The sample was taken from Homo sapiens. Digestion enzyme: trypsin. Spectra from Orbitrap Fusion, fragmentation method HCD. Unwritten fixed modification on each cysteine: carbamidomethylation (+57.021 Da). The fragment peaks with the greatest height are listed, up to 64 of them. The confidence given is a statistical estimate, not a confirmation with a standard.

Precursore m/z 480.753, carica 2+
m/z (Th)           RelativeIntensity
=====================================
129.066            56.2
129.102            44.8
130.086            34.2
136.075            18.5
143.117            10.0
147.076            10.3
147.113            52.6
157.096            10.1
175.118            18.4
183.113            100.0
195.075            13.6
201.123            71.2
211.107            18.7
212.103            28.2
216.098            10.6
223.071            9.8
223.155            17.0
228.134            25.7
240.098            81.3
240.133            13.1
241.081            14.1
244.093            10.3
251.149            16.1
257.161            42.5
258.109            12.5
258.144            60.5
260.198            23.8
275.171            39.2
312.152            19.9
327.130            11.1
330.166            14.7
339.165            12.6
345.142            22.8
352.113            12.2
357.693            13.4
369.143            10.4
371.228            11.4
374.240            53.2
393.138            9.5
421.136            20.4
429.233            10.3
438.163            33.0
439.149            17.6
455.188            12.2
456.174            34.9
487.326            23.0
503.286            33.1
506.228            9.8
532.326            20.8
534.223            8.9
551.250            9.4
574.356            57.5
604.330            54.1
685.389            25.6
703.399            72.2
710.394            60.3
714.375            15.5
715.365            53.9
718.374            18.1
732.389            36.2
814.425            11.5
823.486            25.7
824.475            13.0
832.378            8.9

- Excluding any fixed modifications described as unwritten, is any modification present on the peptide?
  Modifications to report: none.

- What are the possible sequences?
  1) EQESLVQK | very high, 99%

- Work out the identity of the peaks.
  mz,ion
240.098,b2-H2O
703.399,y6
258.144,y2-NH3
574.356,y5
374.240,y3
147.113,y1
129.102,y1-H2O
257.161,y2-H2O
275.171,y2
456.174,b4-H2O
130.086,y1-NH3
685.389,y6-H2O
487.326,y4
345.142,int. QES
330.166,int. ESL
241.081,b2-NH3
258.109,b2
814.425,y7-NH3
327.130,int. QES-H2O
369.143,b3-H2O
429.233,int. ESLV

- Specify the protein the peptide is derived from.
  ATP-dependent RNA helicase DDX51 (DDX51, Q8N8A6), residues 324 to 331.

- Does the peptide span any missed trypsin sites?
  Count: 0.